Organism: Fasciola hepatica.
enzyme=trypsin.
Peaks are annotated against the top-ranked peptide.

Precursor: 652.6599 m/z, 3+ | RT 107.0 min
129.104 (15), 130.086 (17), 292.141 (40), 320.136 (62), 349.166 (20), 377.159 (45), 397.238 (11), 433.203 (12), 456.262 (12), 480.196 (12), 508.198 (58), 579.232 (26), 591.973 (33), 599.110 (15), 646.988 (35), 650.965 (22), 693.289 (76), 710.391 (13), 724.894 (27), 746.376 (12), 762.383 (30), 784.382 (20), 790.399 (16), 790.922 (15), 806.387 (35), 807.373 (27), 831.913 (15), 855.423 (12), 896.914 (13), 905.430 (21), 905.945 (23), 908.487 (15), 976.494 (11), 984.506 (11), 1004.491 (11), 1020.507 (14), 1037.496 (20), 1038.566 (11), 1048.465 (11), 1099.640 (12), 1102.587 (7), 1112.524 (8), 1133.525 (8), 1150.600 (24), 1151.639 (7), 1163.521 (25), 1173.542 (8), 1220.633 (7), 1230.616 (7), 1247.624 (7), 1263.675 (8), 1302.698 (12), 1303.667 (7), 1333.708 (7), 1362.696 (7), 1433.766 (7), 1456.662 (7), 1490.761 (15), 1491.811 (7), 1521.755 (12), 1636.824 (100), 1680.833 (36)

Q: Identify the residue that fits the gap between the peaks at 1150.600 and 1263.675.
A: The step is 113.075; leucine or isoleucine (L/I) has residue mass 113.084 and matches it.

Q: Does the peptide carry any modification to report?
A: Yes. Mods: cyclisation to pyroglutamate on the N-terminus.

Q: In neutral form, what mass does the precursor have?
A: (m/z − 1.00728) × 3 = 1954.958 Da.

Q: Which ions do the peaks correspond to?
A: 397.238 [y6++], 908.487 [y7 +D], 1150.600 [y9 +LE], 1263.675 [y10 +I], 724.894 [y12++ +AN], 790.399 [y13++ +M], 1636.824 [y14 +G], 591.973 [y15+++ +H], 320.136 [b3 +[Gln->pyro-Glu]-QAH], 377.159 [b4 +G], 508.198 [b5 +M], 579.232 [b6 +A], 693.289 [b7 +N], 1163.521 [b11], 784.382 [b14++ +RFT], 1680.833 [b15 +L], 905.430 [b16++ +E], 129.104 [y1-H2O], 130.086 [y1-NH3], 1020.507 [y8-NH3], 831.913 [b15-H2O++], 896.914 [b16-NH3++], 292.141 [a3], 349.166 [a4], 646.988 [parent-NH3+++]

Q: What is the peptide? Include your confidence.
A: [Gln->pyro-Glu]-QAHGMANILEDRFTLEK (99%)